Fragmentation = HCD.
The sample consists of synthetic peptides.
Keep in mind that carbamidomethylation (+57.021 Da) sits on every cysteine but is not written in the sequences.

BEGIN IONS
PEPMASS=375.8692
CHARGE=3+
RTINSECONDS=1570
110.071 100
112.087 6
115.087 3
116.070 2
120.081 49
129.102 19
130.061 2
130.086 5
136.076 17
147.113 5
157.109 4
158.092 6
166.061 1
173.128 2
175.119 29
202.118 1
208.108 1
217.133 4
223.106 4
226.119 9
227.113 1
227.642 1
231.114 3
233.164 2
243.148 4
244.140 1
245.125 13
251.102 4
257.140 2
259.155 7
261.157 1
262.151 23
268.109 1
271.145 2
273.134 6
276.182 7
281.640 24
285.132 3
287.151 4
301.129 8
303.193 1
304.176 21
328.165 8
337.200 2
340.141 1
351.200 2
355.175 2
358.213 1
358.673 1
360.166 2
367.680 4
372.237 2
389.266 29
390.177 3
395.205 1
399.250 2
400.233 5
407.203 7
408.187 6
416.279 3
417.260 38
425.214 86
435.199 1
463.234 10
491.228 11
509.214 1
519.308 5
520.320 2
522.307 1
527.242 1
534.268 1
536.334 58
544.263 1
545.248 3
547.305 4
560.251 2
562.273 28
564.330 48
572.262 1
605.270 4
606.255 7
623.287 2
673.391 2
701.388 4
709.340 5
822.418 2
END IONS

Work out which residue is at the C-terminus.
Arginine [R].

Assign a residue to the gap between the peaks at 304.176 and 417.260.
Gap of 113.084 observed, consistent with residue mass 113.084 for leucine or isoleucine (L/I).

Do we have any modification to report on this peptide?
None to report.

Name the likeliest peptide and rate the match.
RFLFHYSR
Estimated confidence: 0.99

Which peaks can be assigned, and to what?
175.119 = y1 | 262.151 = y2 | 425.214 = y3 | 562.273 = y4 | 281.640 = y4^2 | 709.340 = y5 | 355.175 = y5^2 | 822.418 = y6 | 304.176 = b2 | 417.260 = b3 | 564.330 = b4 | 701.388 = b5 | 351.200 = b5^2 | 157.109 = y1-H2O | 158.092 = y1-NH3 | 244.140 = y2-H2O | 245.125 = y2-NH3 | 407.203 = y3-H2O | 408.187 = y3-NH3 | 544.263 = y4-H2O | 545.248 = y4-NH3 | 287.151 = b2-NH3 | 399.250 = b3-H2O | 400.233 = b3-NH3 | 547.305 = b4-NH3 | 276.182 = a2 | 389.266 = a3 | 536.334 = a4 | 673.391 = a5 | 223.106 = internal-YS-CO | 251.102 = internal-YS | 257.140 = internal-FH-CO | 273.134 = internal-HY-CO | 285.132 = internal-FH | 301.129 = internal-HY | 110.071 = imm(H) | 112.087 = imm(R-NH3) | 120.081 = imm(F) | 136.076 = imm(Y)

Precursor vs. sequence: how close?
The expected m/z is 375.8699, making the error -1.9 ppm.

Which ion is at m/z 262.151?
The identity of the m/z 262.151 peak is y2: the last 2 residues (SR), charge 1+.

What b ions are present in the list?
b2, b3, b4 and b5.

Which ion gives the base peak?
The peak at m/z 110.071 is assigned to imm(H), which represents the immonium ion of histidine.